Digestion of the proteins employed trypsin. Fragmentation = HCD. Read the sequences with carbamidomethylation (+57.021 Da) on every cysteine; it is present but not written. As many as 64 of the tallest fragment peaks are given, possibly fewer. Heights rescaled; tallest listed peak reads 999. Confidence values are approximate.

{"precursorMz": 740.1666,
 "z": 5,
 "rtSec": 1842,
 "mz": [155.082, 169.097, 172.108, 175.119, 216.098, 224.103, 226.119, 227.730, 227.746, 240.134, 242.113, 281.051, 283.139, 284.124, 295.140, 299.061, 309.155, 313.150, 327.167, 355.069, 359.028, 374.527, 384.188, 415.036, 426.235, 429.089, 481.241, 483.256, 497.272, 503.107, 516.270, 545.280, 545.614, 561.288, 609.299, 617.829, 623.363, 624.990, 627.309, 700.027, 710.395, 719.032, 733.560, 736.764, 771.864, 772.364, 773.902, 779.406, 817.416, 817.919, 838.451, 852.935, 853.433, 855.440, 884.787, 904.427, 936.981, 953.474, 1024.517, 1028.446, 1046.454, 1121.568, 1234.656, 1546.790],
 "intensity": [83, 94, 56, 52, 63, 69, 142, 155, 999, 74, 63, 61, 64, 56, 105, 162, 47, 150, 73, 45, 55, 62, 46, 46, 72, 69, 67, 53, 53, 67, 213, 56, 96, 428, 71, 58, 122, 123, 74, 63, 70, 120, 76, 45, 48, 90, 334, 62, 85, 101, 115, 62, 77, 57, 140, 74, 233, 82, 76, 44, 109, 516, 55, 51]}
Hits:
- GSPGSIQGTTCPGTQLGPQPAASPSQLPADQSPHTLR (90%)
Monoisotopic mass: 3695.7962 Da
Cleavages seen: 17 of 36
Ions assigned: 175.119 y1 +R | 623.363 y5 | 710.395 y6 +S | 838.451 y7 +Q | 953.474 y8 +D | 1024.517 y9 +A | 1121.568 y10 +P | 561.288 y10 2+ | 374.527 y10 3+ | 1234.656 y11 +L | 617.829 y11 2+ | 1546.790 y14 +PSQ | 773.902 y14 2+ | 516.270 y14 3+ | 817.416 y15 2+ +S | 545.280 y15 3+ | 852.935 y16 2+ +A | 936.981 y18 2+ +PA | 624.990 y18 3+ | 700.027 y20 3+ +PQ | 719.032 y21 3+ +G | 242.113 b3 +GSP | 627.309 b7 | 1046.454 b11 | 224.103 b3-H2O | 481.241 b6-H2O | 609.299 b7-H2O | 1028.446 b11-H2O | 736.764 parent-NH3 5+ | 155.082 int PG | 169.097 int PA | 216.098 int SQ | 226.119 int PQ | 240.134 int PAA | 283.139 int GPQ | 284.124 int PAD | 295.140 int PSQ-H2O | 313.150 int PSQ | 327.167 int PAAS | 384.188 int PGTQ | 426.235 int PSQL | 483.256 int PGSIQ | 497.272 int PGTQL | 545.614 y15 3+ iso1 | 817.919 y15 2+ iso1 | 853.433 y16 2+ iso1